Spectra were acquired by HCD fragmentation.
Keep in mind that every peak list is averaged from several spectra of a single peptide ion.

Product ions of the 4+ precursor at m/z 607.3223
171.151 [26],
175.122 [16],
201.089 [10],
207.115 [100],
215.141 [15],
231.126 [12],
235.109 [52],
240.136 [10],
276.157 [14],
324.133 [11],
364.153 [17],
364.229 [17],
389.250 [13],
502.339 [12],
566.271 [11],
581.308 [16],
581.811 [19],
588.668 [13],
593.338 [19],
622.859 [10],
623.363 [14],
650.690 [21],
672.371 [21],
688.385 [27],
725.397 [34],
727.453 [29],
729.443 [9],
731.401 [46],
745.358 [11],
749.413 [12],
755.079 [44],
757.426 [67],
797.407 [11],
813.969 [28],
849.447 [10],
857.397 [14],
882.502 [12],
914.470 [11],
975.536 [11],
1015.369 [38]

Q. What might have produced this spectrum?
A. YAEIADHLGLSAPGDRTAAKIEK
Reliability: high, 99%

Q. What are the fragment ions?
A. internal AE 201.089 | a2 207.115 | b2 235.109 | y2 276.157 | internal ADH 324.133 | b3 364.153 | y17(3+) 588.668 | y11(2+) 593.338 | y19(3+) 650.690 | y13(2+) 672.371 | y20(3+) 688.385 | y21(3+) 731.401 | y22(3+) 755.079 | y15(2+) 757.426 | y16(2+) 813.969 | y17(2+) 882.502 | y19(2+) 975.536

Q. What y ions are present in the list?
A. y2, y11, y13, y15, y16, y17, y19, y20, y21 and y22.

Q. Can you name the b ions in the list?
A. b2 and b3.

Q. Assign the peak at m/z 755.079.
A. m/z 755.079 is due to y22(3+), that is, the last 22 residues (AEIADHLGLSAPGDRTAAKIEK), charge 3+.